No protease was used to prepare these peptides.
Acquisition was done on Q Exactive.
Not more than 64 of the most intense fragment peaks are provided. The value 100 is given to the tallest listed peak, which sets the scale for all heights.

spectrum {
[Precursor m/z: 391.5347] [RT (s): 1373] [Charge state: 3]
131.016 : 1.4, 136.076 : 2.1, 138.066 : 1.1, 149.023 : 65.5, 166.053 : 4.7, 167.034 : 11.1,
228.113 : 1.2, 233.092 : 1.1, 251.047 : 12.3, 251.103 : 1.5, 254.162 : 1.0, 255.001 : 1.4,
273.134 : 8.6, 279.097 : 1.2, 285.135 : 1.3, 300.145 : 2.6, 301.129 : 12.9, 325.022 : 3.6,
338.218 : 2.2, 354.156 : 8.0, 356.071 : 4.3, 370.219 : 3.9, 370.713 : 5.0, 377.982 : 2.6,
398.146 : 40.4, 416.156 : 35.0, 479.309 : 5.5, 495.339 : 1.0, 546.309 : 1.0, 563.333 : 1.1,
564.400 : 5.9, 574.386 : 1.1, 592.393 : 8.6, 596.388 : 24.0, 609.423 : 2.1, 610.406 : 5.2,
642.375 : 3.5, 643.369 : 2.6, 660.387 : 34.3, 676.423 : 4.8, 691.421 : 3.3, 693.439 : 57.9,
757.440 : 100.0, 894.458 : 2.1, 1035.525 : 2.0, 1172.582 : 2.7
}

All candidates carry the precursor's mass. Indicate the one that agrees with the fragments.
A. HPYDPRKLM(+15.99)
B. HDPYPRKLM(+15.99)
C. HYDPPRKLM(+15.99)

C = HYDPPRKLM(+15.99). Per candidate, the matched b and y ions number 5 for A, 5 for B and 8 for C.

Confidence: high
Peak identities:
136.076	imm. Y
166.053	y1
251.103	int YD-CO
254.162	int PR
273.134	a2
279.097	int YD
301.129	b2
370.713	y6-NH3^2
398.146	b3-H2O
416.156	b3
479.309	int PPRK
495.339	int PRKL
546.309	y4-NH3
563.333	y4
592.393	int PPRKL
596.388	y5-CH4SO
660.387	y5
693.439	y6-CH4SO
757.440	y6
894.458	b7
1035.525	y8
1172.582	precursor